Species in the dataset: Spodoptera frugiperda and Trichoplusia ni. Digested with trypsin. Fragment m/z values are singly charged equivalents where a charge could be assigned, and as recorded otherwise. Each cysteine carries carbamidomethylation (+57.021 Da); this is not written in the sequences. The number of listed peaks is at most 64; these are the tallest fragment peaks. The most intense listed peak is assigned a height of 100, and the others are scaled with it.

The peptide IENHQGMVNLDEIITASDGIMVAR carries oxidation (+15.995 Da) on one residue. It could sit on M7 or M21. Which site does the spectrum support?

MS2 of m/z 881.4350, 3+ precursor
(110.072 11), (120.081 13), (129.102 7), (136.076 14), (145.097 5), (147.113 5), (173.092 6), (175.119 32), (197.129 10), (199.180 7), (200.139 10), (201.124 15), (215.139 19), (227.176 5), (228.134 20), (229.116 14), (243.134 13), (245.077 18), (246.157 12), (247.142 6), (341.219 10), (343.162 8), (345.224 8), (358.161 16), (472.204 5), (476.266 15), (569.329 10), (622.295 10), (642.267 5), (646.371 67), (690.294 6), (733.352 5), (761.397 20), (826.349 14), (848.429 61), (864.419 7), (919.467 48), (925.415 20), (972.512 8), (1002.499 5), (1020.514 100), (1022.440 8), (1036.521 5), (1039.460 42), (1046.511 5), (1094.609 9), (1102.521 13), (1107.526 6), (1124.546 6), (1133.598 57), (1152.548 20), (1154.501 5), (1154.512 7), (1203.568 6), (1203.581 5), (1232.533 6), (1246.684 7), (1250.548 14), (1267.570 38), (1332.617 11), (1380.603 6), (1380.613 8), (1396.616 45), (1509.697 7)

Assigned site M7: IENHQGM[Oxidation]VNLDEIITASDGIMVAR. Fits M7, not M21: y6 at 646.371, y8 at 848.429 and y10 at 1020.514.

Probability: 99%
Peak identities: {"imm H": 110.07, "internal TA-28": 145.10, "internal TA": 173.09, "y1": 175.12, "internal II-28": 199.18, "internal NL-28": 200.14, "internal LD-28": 201.12, "a2": 215.14, "internal II": 227.18, "internal NL": 228.13, "internal LD": 229.12, "b2": 243.13, "internal DE": 245.08, "y2": 246.16, "internal NLD": 343.16, "y3": 345.22, "internal LDE": 358.16, "internal NLDE": 472.20, "y4": 476.27, "b5": 622.30, "y6": 646.37, "b12-17^2": 690.29, "y7": 761.40, "b7": 826.35, "y8": 848.43, "y9": 919.47, "b8": 925.42, "y10-18": 1002.50, "y10": 1020.51, "b9-17": 1022.44, "b9": 1039.46, "a10": 1124.55, "y11": 1133.60, "b10": 1152.55, "b11-64": 1203.58, "y12": 1246.68, "b11-17": 1250.55, "b11": 1267.57, "b12-64": 1332.62, "b12": 1396.62, "b13": 1509.70}